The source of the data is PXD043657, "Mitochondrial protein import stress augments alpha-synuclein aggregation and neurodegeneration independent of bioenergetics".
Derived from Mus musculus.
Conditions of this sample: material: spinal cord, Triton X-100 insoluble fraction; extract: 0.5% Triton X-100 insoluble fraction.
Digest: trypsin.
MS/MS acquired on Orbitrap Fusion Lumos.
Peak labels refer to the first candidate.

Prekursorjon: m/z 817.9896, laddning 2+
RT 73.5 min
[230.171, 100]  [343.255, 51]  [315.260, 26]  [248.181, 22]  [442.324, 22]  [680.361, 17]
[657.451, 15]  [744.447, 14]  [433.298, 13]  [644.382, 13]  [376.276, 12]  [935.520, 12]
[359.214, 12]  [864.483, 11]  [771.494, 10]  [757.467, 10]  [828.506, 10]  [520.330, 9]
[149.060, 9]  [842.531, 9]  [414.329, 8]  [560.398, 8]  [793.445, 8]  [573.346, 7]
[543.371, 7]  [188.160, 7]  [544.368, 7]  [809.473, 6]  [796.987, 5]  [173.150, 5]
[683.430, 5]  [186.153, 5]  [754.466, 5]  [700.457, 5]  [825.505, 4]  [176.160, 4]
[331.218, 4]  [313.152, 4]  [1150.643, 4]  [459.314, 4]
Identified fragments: 230.171 is intact tag | 315.260 is a_1 | 343.255 is b_1 | 376.276 is y_1 | 414.329 is a_2 | 433.298 is y_2 | 442.324 is b_2 | 520.330 is y_3 | 543.371 is b_3 | 680.361 is y_4 | 683.430 is b_4-NH3 | 700.457 is b_4 | 754.466 is b_5-NH3 | 771.494 is b_5 | 793.445 is y_5 | 809.473 is precursor-NH3²⁺ | 825.505 is b_6-NH3 | 842.531 is b_6 | 864.483 is y_6 | 935.520 is y_7
First choice: [+229.1629]-LVTR[+0.9840]AAIC[+57.0215]SGK[+229.1629] (prob. 90%)
Modifications: a TMT 6/10/11-plex tag on the N-terminus, citrullination on R4, carbamidomethylation on C8 and a TMT 6/10/11-plex tag on K11; Elemental formula: C65[13C]8H129N17[15N]2O20S; Theoretical neutral mass: 1633.9591 Da; Error: +3.4 ppm; Bonds covered: 10 of 10; Precursor neutral mass: 1633.965 Da